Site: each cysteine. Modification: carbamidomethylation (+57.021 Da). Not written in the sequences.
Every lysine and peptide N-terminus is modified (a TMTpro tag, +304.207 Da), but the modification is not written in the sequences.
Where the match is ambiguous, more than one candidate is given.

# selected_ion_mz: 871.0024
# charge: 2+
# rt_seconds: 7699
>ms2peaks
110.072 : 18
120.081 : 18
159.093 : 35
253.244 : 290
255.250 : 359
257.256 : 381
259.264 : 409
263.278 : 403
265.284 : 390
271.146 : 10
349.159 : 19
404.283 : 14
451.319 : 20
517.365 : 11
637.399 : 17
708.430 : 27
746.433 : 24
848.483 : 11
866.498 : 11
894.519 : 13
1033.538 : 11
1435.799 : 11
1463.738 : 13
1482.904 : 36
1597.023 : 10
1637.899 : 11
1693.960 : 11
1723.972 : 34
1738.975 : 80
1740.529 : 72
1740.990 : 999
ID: VINDTWAWK
Conf.: 0.90
Other candidates: nothing close
Chemical formula: C70[13C]14H127N15[15N]4O20; Monoisotopic mass: 1739.9856 Da; Mass error: +2.7 ppm; Share of listed intensity explained: 31%; Bond coverage: 7 of 8; Precursor neutral mass: 1739.990 Da; Stretches of unproven order: N3-D4
Peak assignments:
mz,ion
1740.990,prec
159.093,W immonium
708.430,y3
746.433,b4
451.319,y1
637.399,y2
404.283,b1
894.519,y4
517.365,b2

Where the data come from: Sample from Cricetulus griseus. Experimental condition: run type: fraction series; strain: CHO-K1 GS; material: cells; extract: tryptic peptides, high pH reversed-phase fraction; fraction: fraction 4. The enzyme used for digestion was trypsin. The instrument used was timsTOF Pro.